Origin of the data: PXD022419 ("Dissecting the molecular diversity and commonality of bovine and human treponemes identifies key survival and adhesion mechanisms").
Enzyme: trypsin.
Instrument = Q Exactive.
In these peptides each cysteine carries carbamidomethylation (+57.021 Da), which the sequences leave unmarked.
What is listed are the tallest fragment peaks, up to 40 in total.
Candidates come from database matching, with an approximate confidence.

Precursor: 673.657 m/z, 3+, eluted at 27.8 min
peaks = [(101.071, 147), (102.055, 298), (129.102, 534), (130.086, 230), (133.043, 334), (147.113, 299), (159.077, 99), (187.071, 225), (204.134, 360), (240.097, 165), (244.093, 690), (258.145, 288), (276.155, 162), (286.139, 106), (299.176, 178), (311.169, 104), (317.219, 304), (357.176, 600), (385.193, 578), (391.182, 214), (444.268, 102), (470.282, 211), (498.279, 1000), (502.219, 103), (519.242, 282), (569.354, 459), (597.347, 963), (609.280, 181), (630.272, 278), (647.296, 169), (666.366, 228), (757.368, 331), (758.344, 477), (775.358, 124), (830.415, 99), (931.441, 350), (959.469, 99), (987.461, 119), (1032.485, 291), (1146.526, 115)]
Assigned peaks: b4 at 498.279; b5 at 597.347; internal QD at 244.093; b3 at 385.193; y1-H2O at 129.102; a5 at 569.354; y8 at 931.441; C(cam) immonium at 133.043; b6 at 757.368; y1 at 147.113; E immonium at 102.055; y9 at 1032.485; y2-H2O at 258.145; y4 at 519.242; y5-NH3 at 630.272; y1-NH3 at 130.086; y3 at 391.182; a4 at 470.282; b5^2 at 299.176; y5 at 647.296; y2 at 276.155; Q immonium at 101.071; y6 at 775.358; b8 at 987.461; y4-NH3 at 502.219; internal TG at 159.077; a8 at 959.469
Best hit: RNNLVCTETGVQQQDEK
How sure: 0.99
Could also be: nothing close
Modifications: only the fixed ones; Chemical formula: C80H135N27O32S; Theoretical neutral mass: 2017.9487 Da; Explained intensity: 74%; Cleavages seen: 12 of 16; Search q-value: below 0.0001; Protein: Sodium/glutamate symporter (gltS, A0A0B7GUP9); Protein positions: 186-202